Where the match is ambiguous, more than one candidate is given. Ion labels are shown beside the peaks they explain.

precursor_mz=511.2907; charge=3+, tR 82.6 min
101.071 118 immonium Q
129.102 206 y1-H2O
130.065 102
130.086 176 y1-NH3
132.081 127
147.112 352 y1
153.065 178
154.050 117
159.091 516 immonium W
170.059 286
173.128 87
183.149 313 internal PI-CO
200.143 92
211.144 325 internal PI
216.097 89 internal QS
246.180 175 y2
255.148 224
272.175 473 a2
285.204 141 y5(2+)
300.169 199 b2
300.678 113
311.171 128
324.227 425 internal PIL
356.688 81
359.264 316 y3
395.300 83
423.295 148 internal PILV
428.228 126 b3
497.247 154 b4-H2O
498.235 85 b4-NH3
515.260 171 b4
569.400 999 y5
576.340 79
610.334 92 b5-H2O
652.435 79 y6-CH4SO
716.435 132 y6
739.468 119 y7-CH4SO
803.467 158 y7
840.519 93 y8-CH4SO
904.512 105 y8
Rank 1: WLQSITSM(ox)PILVK - very strong
Mods: oxidation on M8
Molecular formula: C71H118N16O19S
Calculated monoisotopic mass: 1530.8480 Da
Precursor error: +1.5 ppm
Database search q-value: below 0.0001
Observed mass: 1530.850 Da
Residues whose order the peaks leave open: W1-L2, P9-I10

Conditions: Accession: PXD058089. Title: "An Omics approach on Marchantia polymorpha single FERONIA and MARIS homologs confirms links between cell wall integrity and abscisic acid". The sample derives from Marchantia polymorpha. Sample conditions: run type: fraction series; material: thallus with rhizoids; pooled conditions: Tak-1, Tak-2, Mpfer-1, Mpmri-1; extract: strong cation exchange fractionation; fraction: SCX fraction 8. Proteolysis was carried out with trypsin. These are HCD spectra acquired on Q Exactive Plus.